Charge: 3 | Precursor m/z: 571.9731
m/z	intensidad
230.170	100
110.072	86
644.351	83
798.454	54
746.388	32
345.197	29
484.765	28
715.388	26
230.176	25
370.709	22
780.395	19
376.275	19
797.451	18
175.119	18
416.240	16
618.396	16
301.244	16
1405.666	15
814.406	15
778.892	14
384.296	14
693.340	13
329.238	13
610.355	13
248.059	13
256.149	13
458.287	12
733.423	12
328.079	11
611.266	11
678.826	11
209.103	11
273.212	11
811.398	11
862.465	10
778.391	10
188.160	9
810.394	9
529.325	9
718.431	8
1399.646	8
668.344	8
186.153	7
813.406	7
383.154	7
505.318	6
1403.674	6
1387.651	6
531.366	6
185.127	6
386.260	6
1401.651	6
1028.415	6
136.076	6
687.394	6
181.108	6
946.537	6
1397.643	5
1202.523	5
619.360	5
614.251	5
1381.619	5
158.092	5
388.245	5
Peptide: [+229.1629]-VGGTSDVEVNEK[+229.1629] + a sodium ion in place of a proton (+21.982 Da) (site open) (tentative, 40%)
Measured neutral mass: 1712.897 Da
Explained peaks: 230.170 is whole tag, 301.244 is a1, 329.238 is b1, 376.275 is y1, 386.260 is b2, 484.765 is y6 2+, 505.318 is y2, 619.360 is y3, 693.340 is y11 2+, 718.431 is y4, 746.388 is b6

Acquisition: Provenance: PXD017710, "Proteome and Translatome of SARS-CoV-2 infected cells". The sample was obtained from Homo sapiens. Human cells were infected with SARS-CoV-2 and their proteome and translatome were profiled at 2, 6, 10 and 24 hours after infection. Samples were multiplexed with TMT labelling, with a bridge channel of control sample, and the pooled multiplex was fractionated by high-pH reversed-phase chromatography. The proteins underwent trypsin digestion. MS2 spectra: HCD, acquired on Q Exactive HF.